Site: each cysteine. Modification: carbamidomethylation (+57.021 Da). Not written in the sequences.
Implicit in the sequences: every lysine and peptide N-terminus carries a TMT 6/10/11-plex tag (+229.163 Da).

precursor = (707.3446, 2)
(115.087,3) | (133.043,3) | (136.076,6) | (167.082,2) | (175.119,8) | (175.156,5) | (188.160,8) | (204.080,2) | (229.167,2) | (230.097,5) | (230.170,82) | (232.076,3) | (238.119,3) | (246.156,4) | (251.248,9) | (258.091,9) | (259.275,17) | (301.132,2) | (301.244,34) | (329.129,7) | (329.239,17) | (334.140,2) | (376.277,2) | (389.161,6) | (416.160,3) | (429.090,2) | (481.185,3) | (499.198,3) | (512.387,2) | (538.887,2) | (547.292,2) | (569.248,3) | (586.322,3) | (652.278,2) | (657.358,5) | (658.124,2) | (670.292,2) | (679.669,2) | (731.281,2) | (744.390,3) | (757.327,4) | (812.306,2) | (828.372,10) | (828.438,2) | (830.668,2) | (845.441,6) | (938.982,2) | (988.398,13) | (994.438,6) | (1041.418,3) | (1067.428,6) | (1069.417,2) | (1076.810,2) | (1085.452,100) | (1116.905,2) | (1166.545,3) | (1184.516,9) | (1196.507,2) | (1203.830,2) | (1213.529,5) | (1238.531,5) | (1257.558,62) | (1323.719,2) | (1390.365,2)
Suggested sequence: VPCASTYCAR (99%)
Mods: only the fixed ones | Monoisotopic mass: 1412.6743 Da | Precursor error: +0.2 ppm | Matched intensity: 65% | Backbone bonds with an ion: 8 of 9 | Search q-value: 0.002 | Cleavage: one end was not made by the enzyme | Stretches of unproven order: Y7-C8
Annotation:
(115.087,3) (unassigned) | (133.043,3) (imm C(cam)) | (136.076,6) (imm Y) | (167.082,2) (unassigned) | (175.119,8) (y1) | (175.156,5) (unassigned) | (188.160,8) (unassigned) | (204.080,2) (internal CA-28) | (229.167,2) (unassigned) | (230.097,5) (internal PC-28) | (230.170,82) (intact tag) | (232.076,3) (internal CA) | (238.119,3) (unassigned) | (246.156,4) (y2) | (251.248,9) (unassigned) | (258.091,9) (internal PC) | (259.275,17) (unassigned) | (301.132,2) (unassigned) | (301.244,34) (a1) | (329.129,7) (internal PCA) | (329.239,17) (b1) | (334.140,2) (unassigned) | (376.277,2) (unassigned) | (389.161,6) (y3-17) | (416.160,3) (internal PCAS) | (429.090,2) (unassigned) | (481.185,3) (unassigned) | (499.198,3) (unassigned) | (512.387,2) (unassigned) | (538.887,2) (unassigned) | (547.292,2) (unassigned) | (569.248,3) (y4) | (586.322,3) (b3) | (652.278,2) (y5-18) | (657.358,5) (b4) | (658.124,2) (unassigned) | (670.292,2) (y5) | (679.669,2) (unassigned) | (731.281,2) (unassigned) | (744.390,3) (b5) | (757.327,4) (y6) | (812.306,2) (unassigned) | (828.372,10) (y7) | (828.438,2) (unassigned) | (830.668,2) (unassigned) | (845.441,6) (b6) | (938.982,2) (unassigned) | (988.398,13) (y8) | (994.438,6) (unassigned) | (1041.418,3) (unassigned) | (1067.428,6) (y9-18) | (1069.417,2) (unassigned) | (1076.810,2) (unassigned) | (1085.452,100) (y9) | (1116.905,2) (unassigned) | (1166.545,3) (unassigned) | (1184.516,9) (unassigned) | (1196.507,2) (unassigned) | (1203.830,2) (unassigned) | (1213.529,5) (unassigned) | (1238.531,5) (unassigned) | (1257.558,62) (unassigned) | (1323.719,2) (unassigned) | (1390.365,2) (unassigned)

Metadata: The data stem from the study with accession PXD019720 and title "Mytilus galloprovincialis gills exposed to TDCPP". Sampled organism(s): Mytilus galloprovincialis. The sample: run type: fraction series; material: gills; mixed conditions: control, solvent control (acetone) and TDCPP 10 µg/L at 7 and 28 days; extract: high pH reversed-phase peptide fraction; fraction: fraction 4. The peptides come from proteins digested with trypsin. The peptides were measured on LTQ Orbitrap Elite.